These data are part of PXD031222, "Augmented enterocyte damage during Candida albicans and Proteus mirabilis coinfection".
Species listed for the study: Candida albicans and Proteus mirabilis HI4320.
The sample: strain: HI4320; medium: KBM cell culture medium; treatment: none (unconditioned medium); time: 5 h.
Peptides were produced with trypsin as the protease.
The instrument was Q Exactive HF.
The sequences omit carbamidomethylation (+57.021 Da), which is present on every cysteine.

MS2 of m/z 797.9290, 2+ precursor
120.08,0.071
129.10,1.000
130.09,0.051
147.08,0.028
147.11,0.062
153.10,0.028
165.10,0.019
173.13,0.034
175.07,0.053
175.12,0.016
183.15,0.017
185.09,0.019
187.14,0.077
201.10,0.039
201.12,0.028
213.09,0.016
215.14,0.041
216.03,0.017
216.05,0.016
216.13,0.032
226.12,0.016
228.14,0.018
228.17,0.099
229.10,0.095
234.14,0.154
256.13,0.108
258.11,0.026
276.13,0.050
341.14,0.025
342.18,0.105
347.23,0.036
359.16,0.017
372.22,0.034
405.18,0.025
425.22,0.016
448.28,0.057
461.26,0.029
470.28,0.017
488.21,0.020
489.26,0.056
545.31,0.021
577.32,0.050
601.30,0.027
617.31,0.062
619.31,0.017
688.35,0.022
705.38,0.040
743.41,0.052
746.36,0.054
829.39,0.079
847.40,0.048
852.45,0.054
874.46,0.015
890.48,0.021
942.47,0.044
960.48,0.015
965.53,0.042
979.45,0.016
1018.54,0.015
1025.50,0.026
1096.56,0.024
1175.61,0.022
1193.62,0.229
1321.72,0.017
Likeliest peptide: SSVKPMLFQETISK (0.99)
Modified residues: none
Chemical formula: C71H119N17O22S
Theoretical neutral mass: 1593.8436 Da
Precursor error: -0.1 ppm
Share of listed intensity explained: 71%
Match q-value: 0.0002
Assignments:
y1	147.11
y2	234.14
y3	347.23
y4	448.28
y5	577.32
y6	705.38
y7	852.45
y8	965.53
y9	1096.56
y10	1193.62
y11	1321.72
b2	175.07
b7	743.41
b8	890.48
b9	1018.54
y1-18	129.10
y1-17	130.09
y2-18	216.13
y6-17	688.35
y10-18	1175.61
b3-18	256.13
a2	147.08
int QET-18	341.14
int PML	342.18
int QET	359.16
int FQE	405.18
int KPML	470.28
int PMLF	489.26
int PMLFQ	617.31
int PMLFQE	746.36
imm(F)	120.08